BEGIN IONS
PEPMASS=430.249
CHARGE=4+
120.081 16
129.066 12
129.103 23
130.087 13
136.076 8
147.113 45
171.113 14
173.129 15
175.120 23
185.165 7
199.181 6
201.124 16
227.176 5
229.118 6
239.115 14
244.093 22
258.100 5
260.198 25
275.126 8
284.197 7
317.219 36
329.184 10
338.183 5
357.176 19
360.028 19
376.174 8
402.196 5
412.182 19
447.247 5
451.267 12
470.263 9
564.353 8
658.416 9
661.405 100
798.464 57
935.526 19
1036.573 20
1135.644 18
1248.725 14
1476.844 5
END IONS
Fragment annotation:
175.120,y1+ +R
451.267,y3+ +YL
564.353,y4+ +L
661.405,y5+ +P
798.464,y6+ +H
935.526,y7+ +H
1036.573,y8+ +T
1135.644,y9+ +V
1248.725,y10+ +L
1476.844,y12+ +DL
171.113,b2+ +IG
357.176,b4+ +AD
470.263,b5+ +L
329.184,a4+
129.066,internal-GA
173.129,internal-VT-CO
199.181,internal-LL-CO
201.124,internal-VT
227.176,internal-LL
229.118,internal-DL
239.115,internal-TH
244.093,internal-GAD
275.126,internal-HH
338.183,internal-VTH
376.174,internal-THH
136.076,imm Y
Rank 1: IGADLLVTHHPLYLR [very high]
Theoretical neutral mass: 1716.9675 Da
Bond coverage: 12 of 14
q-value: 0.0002
Protein: GTP cyclohydrolase 1 type 2 homolog (SRIMR7_28880, A0ABY3Z816)
Location: 57-71
Neutral mass: 1716.967 Da
Residues the ladder does not order: I1-G2, Y13-L14

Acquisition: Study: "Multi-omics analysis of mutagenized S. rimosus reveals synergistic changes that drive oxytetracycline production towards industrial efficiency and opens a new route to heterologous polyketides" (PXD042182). Sample organism: Streptomyces rimosus subsp. rimosus. enzyme=trypsin. The measurements were made on Q Exactive HF. The peak lists were processed by MaxQuant, which moves fragments of known charge to their 1+ m/z.